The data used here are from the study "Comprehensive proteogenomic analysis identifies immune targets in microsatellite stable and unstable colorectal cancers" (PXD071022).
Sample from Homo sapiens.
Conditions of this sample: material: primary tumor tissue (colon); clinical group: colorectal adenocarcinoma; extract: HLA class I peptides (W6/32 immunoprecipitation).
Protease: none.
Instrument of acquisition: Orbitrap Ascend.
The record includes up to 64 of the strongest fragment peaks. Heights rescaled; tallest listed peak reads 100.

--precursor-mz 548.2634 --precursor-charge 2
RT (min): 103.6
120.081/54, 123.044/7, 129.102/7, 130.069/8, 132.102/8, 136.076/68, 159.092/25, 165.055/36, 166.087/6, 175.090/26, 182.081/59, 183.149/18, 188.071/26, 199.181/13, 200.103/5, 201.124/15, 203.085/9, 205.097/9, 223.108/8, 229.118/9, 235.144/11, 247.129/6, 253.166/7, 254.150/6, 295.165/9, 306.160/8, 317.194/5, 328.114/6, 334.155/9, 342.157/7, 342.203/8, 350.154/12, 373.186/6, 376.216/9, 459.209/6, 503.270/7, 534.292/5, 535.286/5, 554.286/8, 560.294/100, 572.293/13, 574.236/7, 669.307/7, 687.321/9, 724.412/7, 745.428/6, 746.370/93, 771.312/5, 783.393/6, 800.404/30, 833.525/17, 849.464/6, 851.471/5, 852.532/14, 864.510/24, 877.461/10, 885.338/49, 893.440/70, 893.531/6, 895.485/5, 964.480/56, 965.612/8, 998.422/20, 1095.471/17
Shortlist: {"MAFWGWRAA": "99%"}
Mods: none
Molecular formula: C53H70N14O10S
Calculated mass: 1094.5120 Da
Intensity explained: 41%
Bonds covered: 6 of 8
From protein: NAD-dependent protein deacetylase sirtuin-3, mitochondrial (SIRT3, Q9NTG7)
Organism: Homo sapiens
Residues whose order the peaks leave open: R7-A9
Ion assignments: 120.081 -> imm F | 159.092 -> imm W | 175.090 -> a2 | 203.085 -> b2 | 306.160 -> FW-CO internal | 317.194 -> y3 | 334.155 -> FW internal | 350.154 -> b3 | 503.270 -> y4 | 560.294 -> y5 | 746.370 -> y6 | 893.440 -> y7 | 964.480 -> y8